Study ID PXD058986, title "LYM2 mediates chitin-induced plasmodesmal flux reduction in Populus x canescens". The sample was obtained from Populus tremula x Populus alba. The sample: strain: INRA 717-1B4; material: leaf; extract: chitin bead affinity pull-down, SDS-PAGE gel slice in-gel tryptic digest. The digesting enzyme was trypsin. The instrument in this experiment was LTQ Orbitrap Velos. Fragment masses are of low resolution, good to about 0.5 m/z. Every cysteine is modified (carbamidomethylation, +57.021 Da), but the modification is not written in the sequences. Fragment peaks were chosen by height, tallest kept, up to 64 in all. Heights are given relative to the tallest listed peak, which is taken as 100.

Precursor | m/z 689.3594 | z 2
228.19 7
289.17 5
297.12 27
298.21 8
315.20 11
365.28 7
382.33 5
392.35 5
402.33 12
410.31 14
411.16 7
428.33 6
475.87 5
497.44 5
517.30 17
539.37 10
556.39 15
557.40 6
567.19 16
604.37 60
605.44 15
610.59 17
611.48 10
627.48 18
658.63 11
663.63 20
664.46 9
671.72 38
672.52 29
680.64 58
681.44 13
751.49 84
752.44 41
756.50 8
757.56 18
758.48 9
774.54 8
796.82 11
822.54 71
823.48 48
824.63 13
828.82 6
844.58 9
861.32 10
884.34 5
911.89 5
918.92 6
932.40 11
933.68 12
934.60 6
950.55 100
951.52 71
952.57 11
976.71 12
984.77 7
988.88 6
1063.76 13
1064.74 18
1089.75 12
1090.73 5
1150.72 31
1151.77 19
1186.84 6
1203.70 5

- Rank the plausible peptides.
  LNSIQAFSDINR [0.99]

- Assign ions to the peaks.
  228.19 → b2
289.17 → y2
315.20 → b3
402.33 → y3
410.31 → b4-H2O
428.33 → b4
475.87 → y8++
517.30 → y4
539.37 → b5-NH3
556.39 → b5
557.40 → b5 isotope
604.37 → y5
605.44 → y5 isotope
627.48 → b6
680.64 → parent-H2O++
751.49 → y6
752.44 → y6 isotope
756.50 → b7-H2O
757.56 → b7-NH3
758.48 → b7-NH3 isotope
774.54 → b7
822.54 → y7
823.48 → y7 isotope
844.58 → b8-NH3
950.55 → y8
951.52 → y8 isotope
976.71 → b9
1063.76 → y9
1089.75 → b10
1090.73 → b10 isotope
1150.72 → y10
1151.77 → y10 isotope
1203.70 → b11

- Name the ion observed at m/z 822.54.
  What appears at m/z 822.54 is y7, namely the last 7 residues (AFSDINR), charge 1+.

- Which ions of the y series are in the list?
  y2, y3, y4, y5, y6, y7, y8, y9 and y10.